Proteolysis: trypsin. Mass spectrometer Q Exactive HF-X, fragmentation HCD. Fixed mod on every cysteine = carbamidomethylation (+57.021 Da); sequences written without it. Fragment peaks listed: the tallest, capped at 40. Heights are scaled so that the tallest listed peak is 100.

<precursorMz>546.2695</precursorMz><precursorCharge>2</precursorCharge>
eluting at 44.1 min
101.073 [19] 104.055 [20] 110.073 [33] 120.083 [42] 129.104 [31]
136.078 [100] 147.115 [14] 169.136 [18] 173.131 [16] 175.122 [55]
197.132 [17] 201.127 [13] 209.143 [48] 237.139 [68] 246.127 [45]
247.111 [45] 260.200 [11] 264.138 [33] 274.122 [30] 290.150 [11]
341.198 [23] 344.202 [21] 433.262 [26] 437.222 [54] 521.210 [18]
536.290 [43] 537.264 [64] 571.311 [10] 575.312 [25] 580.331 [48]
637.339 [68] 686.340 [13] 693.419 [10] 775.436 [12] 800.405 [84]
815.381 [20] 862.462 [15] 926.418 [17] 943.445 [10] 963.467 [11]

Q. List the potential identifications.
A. QYYTVFDR
Estimated confidence: confident, 99%

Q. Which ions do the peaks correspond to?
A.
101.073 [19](a(1)) 104.055 [20](none) 110.073 [33](none) 120.083 [42](F immonium) 129.104 [31](none)
136.078 [100](Y immonium) 147.115 [14](none) 169.136 [18](none) 173.131 [16](int. TV-28) 175.122 [55](y(1))
197.132 [17](none) 201.127 [13](int. TV) 209.143 [48](none) 237.139 [68](none) 246.127 [45](none)
247.111 [45](none) 260.200 [11](none) 264.138 [33](a(2)) 274.122 [30](b(2)-18) 290.150 [11](y(2))
341.198 [23](none) 344.202 [21](none) 433.262 [26](none) 437.222 [54](y(3)) 521.210 [18](none)
536.290 [43](y(4)) 537.264 [64](prec-18(2+)) 571.311 [10](none) 575.312 [25](none) 580.331 [48](none)
637.339 [68](y(5)) 686.340 [13](none) 693.419 [10](none) 775.436 [12](none) 800.405 [84](y(6))
815.381 [20](none) 862.462 [15](none) 926.418 [17](none) 943.445 [10](none) 963.467 [11](y(7))
Probable co-eluting peptide: HVPVFIQEDMVGHK, charge 3, m/z 545.96; its peaks: y(1) 147.12, b(2) 237.14, y(3) 341.20, b(4) 433.26, y(5) 571.31, b(5) 580.33, y(6) 686.34, b(6) 693.42, y(7) 815.38, y(8) 943.45